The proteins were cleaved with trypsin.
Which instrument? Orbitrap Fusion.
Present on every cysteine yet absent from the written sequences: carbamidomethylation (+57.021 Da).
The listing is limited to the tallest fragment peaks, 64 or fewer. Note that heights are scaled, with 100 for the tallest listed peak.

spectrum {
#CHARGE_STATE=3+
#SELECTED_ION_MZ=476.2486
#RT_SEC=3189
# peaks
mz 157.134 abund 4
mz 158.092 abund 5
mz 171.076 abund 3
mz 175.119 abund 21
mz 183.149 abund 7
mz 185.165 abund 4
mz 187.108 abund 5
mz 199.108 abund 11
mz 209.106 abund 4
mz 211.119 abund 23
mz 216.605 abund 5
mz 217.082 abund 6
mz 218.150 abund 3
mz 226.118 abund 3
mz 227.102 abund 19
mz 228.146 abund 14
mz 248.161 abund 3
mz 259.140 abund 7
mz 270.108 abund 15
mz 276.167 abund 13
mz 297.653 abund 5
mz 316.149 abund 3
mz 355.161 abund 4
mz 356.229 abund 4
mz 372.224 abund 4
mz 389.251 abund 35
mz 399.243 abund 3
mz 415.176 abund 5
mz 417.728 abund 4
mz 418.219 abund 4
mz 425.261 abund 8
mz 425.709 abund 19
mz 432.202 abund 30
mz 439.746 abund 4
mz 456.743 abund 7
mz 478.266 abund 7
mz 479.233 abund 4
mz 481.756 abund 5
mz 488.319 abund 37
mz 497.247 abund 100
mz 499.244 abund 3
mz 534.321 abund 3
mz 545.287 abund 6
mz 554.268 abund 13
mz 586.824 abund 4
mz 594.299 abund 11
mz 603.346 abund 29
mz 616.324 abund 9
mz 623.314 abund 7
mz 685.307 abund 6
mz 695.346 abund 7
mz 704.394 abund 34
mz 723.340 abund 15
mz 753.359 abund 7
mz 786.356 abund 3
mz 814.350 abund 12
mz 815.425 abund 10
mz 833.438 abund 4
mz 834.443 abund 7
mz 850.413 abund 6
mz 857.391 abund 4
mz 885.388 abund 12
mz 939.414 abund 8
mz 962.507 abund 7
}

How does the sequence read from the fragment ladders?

The precursor appears at m/z 476.2486 with charge 3+; its neutral mass is 1425.724 Da.

y series | from C-terminus | start H2O + H+ (19.018):
y1 175.119: +156.101 = R
y2 276.167: +101.048 = T
y3 389.251: +113.084 = L/I
y4 488.319: +99.068 = V
y5 603.346: +115.027 = D
y6 704.394: +101.048 = T
y7 833.438: +129.044 = E
Whole peptide (MH+) minus the last y ion: 593.29 = a gap of unknown composition

b-ion ladder, read starting at the N-terminus, from a single proton (1.007):
b2 228.146: +227.139 = a mass that would fit A + R, or L/I + N, or Q + V
b? 497.247: +269.101 = a gap of unknown composition
b? 594.299: +97.052 = P
b? 723.340: +129.041 = E
b? 939.414: +216.074 = a mass that would fit D + T, or E + S

Reading, N- to C-terminus: [227.139][269.101]PETDVLTR (unresolved stretches are given as masses). I and L are not distinguished.

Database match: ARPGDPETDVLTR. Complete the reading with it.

227.139: AR, 227.138 by calculation
269.101: PGD, 269.101 by calculation
Whole peptide: calculated 1425.721 Da, measured 1425.724.

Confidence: confident, 99%
Labelled peaks: 175.119 = y1+, 276.167 = y2+, 389.251 = y3+, 488.319 = y4+, 603.346 = y5+, 704.394 = y6+, 833.438 = y7+, 228.146 = b2+, 497.247 = b5+, 594.299 = b6+, 297.653 = b6++, 723.340 = b7+, 939.414 = b9+, 158.092 = y1-NH3+, 259.140 = y2-NH3+, 372.224 = y3-NH3+, 815.425 = y7-H2O+, 456.743 = y8-H2O++, 211.119 = b2-NH3+, 479.233 = b5-H2O+, 695.346 = a7+, 199.108 = internal PE-CO, 217.082 = internal TD, 227.102 = internal PE, 270.108 = internal PGD, 316.149 = internal TDV
Likely also present: NARPDMEALPCR (3+), giving 432.202 = y3+, 545.287 = y4+, 554.268 = b5+, 616.324 = y5+, 685.307 = b6+, 814.350 = b7+, 885.388 = b8+